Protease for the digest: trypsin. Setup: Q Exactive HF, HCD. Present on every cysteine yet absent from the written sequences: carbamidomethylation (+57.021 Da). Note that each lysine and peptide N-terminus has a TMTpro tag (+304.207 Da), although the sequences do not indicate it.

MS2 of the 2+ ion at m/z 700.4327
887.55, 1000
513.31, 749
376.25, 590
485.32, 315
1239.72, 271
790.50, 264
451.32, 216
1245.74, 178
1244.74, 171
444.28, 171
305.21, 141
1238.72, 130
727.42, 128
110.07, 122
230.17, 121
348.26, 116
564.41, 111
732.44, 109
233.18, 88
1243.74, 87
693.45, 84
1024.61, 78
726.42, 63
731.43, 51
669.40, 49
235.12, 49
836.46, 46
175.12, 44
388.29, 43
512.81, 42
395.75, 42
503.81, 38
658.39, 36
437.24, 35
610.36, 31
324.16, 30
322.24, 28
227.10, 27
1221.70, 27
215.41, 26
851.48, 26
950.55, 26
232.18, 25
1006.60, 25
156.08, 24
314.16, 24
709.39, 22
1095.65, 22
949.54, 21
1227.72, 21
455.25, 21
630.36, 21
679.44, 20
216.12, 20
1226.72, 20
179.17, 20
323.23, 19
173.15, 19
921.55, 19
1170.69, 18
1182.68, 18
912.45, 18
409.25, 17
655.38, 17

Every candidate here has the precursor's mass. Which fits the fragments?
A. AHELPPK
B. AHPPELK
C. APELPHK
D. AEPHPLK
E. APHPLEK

Option: B; peptide: AHPPELK.

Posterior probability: 99%
Explained peaks: {"y5": 887.55, "b2": 513.31, "b1": 376.25, "a2": 485.32, "y4": 790.50, "y1": 451.32, "y5^2+": 444.28, "tag ion": 305.21, "immonium H": 110.07, "a1": 348.26, "y2": 564.41, "y3": 693.45, "y6": 1024.61, "internal-HP": 235.12, "b5": 836.46, "y6^2+": 512.81, "y4^2+": 395.75, "y6-H2O^2+": 503.81, "internal-PPEL": 437.24, "b3": 610.36, "internal-PPE": 324.16, "internal-PE": 227.10, "y6-H2O": 1006.60, "b6": 949.54, "a6": 921.55}